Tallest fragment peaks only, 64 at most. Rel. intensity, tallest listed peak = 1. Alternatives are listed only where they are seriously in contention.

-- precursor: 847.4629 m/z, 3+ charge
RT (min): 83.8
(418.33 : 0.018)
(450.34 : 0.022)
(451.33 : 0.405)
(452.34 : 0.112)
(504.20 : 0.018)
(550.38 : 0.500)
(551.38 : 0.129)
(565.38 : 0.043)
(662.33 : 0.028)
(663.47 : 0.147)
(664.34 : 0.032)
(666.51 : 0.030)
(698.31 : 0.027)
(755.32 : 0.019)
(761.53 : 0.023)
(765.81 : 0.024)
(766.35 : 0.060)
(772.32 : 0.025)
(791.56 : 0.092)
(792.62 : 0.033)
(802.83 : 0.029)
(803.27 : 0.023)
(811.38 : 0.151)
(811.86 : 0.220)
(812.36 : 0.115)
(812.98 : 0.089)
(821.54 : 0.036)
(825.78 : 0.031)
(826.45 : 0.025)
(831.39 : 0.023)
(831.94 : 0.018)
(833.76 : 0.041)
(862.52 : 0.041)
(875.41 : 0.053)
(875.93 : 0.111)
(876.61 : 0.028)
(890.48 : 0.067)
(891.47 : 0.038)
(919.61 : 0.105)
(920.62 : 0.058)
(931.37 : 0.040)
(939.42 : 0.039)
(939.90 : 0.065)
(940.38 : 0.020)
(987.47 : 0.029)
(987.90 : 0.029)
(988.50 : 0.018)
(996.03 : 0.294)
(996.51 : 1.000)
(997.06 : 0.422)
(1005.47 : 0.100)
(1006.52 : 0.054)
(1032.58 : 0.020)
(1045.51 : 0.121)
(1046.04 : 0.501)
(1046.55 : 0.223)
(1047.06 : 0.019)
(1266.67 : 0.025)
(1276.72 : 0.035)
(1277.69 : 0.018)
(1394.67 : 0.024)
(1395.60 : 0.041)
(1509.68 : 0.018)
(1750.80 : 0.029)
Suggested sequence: [TMTpro]-EVEVEDPYENLGAQLVK[TMTpro]
Confidence: confident
Monoisotopic mass: 2539.3667 Da
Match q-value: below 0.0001
Protein: Chaperonin GroEL (groEL, A0A291QDT9)
Neutral mass: 2539.367 Da
Stretches of unproven order: E1-E3, P7-E9
Matched peaks: 451.33 (y(1)) | 550.38 (y(2)) | 663.47 (y(3)) | 791.56 (y(4)) | 862.52 (y(5)) | 919.61 (y(6)) | 1032.58 (y(7)) | 826.45 (y(12) 2+) | 662.33 (b(3)) | 761.53 (b(4)) | 1005.47 (b(6)) | 1394.67 (b(9)) | 811.86 (b(11) 2+) | 875.93 (b(13) 2+) | 939.42 (b(14) 2+) | 452.34 (y(1) iso1) | 551.38 (y(2) iso1) | 664.34 (y(3) iso1) | 792.62 (y(4) iso1) | 920.62 (y(6) iso1) | 1006.52 (b(6) iso1)

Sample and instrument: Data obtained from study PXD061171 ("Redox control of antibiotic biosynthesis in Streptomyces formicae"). Sample: Streptomyces formicae. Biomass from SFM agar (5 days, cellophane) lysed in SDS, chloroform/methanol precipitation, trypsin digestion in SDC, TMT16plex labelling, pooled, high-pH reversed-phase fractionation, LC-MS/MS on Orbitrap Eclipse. Peptides were generated by digestion with trypsin. Fragment spectra were generated by CID and measured on Orbitrap Eclipse. Fragment tolerance: 0.5 m/z.